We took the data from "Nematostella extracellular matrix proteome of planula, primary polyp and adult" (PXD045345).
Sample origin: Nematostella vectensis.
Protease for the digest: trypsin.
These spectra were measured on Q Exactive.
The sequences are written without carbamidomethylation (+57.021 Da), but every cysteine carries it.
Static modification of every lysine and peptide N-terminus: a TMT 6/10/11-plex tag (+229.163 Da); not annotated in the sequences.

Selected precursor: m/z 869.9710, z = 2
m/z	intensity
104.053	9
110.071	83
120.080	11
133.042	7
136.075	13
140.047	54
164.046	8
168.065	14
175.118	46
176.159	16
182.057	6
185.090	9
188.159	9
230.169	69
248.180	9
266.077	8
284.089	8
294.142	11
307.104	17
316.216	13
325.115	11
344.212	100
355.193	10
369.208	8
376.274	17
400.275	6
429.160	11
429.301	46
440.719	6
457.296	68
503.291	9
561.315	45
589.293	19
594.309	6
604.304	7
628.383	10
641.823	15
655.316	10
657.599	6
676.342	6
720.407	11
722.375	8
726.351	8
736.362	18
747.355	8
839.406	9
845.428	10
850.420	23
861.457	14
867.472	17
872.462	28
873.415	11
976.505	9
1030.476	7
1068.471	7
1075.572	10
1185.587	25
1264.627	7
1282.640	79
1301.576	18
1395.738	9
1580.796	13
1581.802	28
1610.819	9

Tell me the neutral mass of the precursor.
Take the m/z, subtract 1.00728, multiply what remains by 2, and you get 1737.927 Da.

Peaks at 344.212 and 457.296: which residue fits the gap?
Gap 113.084: leucine or isoleucine (L/I), residue mass 113.084.

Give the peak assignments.
175.118: y1
561.315: y4
676.342: y5
872.462: y7
1185.587: y10
1282.640: y11
641.823: y11(2+)
344.212: b1
457.296: b2
867.472: b6
1264.627: y11-18
316.216: a1
429.301: a2
861.457: prec-17(2+)
185.090: PS internal
133.042: C(cam) immonium
230.169: whole tag

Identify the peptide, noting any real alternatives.
NLPPSEPVDCIIR
Certainty: 99%

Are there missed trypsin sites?
No.

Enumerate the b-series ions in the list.
b1, b2 and b6.

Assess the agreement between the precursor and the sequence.
That is an error of -0.7 ppm, since the calculated m/z is 869.9716.